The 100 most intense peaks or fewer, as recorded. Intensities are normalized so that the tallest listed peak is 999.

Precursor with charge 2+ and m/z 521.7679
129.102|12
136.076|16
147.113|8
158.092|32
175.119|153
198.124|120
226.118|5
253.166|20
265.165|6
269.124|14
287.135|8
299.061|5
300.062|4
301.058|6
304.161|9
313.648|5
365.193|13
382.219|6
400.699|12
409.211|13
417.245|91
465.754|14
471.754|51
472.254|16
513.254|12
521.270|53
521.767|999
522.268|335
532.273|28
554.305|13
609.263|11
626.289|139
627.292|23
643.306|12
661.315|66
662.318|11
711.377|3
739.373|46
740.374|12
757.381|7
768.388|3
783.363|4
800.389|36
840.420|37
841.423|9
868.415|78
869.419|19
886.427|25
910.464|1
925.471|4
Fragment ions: 175.119 (y1 +R) | 304.161 (y2 +E) | 417.245 (y3 +L) | 661.315 (y5 +DE) | 409.211 (y6^2 +R) | 226.118 (b2 +QP) | 382.219 (b3 +R) | 626.289 (b5 +DE) | 313.648 (b5^2) | 739.373 (b6 +L) | 868.415 (b7 +E) | 158.092 (y1-17) | 287.135 (y2-17) | 643.306 (y5-18) | 800.389 (y6-17) | 400.699 (y6-17^2) | 365.193 (b3-17) | 609.263 (b5-17) | 198.124 (a2) | 711.377 (a6) | 840.420 (a7) | 513.254 (parent-17^2) | 521.767 (parent^2) | 522.268 (parent^2+i) | 627.292 (b5+i) | 662.318 (y5+i) | 740.374 (b6+i) | 841.423 (a7+i) | 869.419 (b7+i)
Suggested sequence: QPRDELER
Confidence: 80%
Could also be: QPREDLER [15%]
The order of two neighbouring residues is in doubt.

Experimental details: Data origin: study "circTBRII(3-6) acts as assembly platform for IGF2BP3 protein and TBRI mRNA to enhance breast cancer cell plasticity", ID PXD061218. The sample was sourced from Homo sapiens. Sample conditions: strain: MDA-MB-231; material: cell lysate; extract: RNA pull-down with biotinylated antisense probe, on-bead tryptic digest. Digestion of the proteins employed trypsin. For these measurements the instrument was Orbitrap Exploris 480 and fragmentation was done by HCD.